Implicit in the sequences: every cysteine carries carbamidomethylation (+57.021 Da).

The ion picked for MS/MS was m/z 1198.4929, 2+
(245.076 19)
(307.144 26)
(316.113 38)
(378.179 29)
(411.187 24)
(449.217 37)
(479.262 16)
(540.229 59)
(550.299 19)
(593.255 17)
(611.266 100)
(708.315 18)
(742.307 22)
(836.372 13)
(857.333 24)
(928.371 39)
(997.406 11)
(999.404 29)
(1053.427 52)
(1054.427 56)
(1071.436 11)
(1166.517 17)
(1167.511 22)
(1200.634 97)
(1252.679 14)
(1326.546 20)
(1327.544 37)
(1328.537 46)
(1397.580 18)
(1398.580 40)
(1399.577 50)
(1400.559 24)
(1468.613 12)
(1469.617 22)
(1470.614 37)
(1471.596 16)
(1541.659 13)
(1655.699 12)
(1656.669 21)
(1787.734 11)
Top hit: (pyro)-QIADEAMDAAACIGCGACVAACK
How sure: near certain
Backbone bonds with an ion: 15 of 22
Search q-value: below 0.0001
Neutral mass: 2394.971 Da
Identified fragments:
(245.076 19) int. DE
(307.144 26) y2
(316.113 38) int. ADE
(378.179 29) y3
(411.187 24) b4
(449.217 37) y4
(479.262 16) ?
(540.229 59) b5
(550.299 19) ?
(593.255 17) b6-H2O
(611.266 100) b6
(708.315 18) y6
(742.307 22) b7
(836.372 13) y8
(857.333 24) b8
(928.371 39) b9
(997.406 11) ?
(999.404 29) b10
(1053.427 52) y10
(1054.427 56) y10 isotope
(1071.436 11) ?
(1166.517 17) y11
(1167.511 22) y11 isotope
(1200.634 97) ?
(1252.679 14) ?
(1326.546 20) y12
(1327.544 37) ?
(1328.537 46) ?
(1397.580 18) y13
(1398.580 40) ?
(1399.577 50) ?
(1400.559 24) ?
(1468.613 12) y14
(1469.617 22) ?
(1470.614 37) ?
(1471.596 16) ?
(1541.659 13) ?
(1655.699 12) ?
(1656.669 21) ?
(1787.734 11) ?

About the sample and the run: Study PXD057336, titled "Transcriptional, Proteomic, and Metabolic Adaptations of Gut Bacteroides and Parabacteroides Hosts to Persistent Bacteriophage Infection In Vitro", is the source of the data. Digestion was done with trypsin. Fragmentation by HCD; spectra measured on Orbitrap Exploris 480.